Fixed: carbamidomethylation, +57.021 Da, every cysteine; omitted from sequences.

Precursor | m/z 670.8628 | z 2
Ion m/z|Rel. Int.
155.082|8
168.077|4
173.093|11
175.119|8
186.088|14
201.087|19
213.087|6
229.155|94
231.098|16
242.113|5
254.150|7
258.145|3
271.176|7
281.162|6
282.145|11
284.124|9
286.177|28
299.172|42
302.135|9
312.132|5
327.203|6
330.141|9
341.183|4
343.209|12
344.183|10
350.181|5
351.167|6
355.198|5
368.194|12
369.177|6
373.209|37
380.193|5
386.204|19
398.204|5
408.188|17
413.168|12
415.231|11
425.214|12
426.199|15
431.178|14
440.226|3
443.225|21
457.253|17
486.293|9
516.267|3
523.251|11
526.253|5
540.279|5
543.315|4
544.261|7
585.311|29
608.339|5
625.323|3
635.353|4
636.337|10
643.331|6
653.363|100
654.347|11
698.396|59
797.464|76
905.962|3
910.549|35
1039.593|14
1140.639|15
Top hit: AETEIVLQNPAR
Estimated confidence: very strong, 99%
Modifications: none
Chemical formula: C57H97N17O20
Calculated monoisotopic mass: 1339.7096 Da
Precursor mass error: +1.1 ppm
Matched intensity: 38%
Backbone bonds with an ion: 9 of 11
Species: Chlamydomonas reinhardtii
Peptide ends: one end was not made by the enzyme
Assigned peaks:
173.093 → a2
175.119 → y1
201.087 → b2
284.124 → b3-18
302.135 → b3
343.209 → y3
344.183 → internal TEI
413.168 → b4-18
431.178 → b4
440.226 → y4-17
457.253 → y4
516.267 → a5
526.253 → b5-18
544.261 → b5
585.311 → y5
625.323 → b6-18
643.331 → b6
698.396 → y6
797.464 → y7
910.549 → y8
1039.593 → y9
1140.639 → y10

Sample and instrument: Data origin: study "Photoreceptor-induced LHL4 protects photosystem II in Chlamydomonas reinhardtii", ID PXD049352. Organism: Chlamydomonas reinhardtii. The study examines how the LHC-like protein LHL4, induced by UV-B and blue light photoreceptor signalling in Chlamydomonas reinhardtii, protects photosystem II under light stress. Crosslinking mass spectrometry was applied to LHL4-containing blue native gel bands from thylakoids to map its interaction with monomeric photosystem II core complexes. Proteins were cut into peptides with trypsin. The peptides were measured on Orbitrap Exploris 480.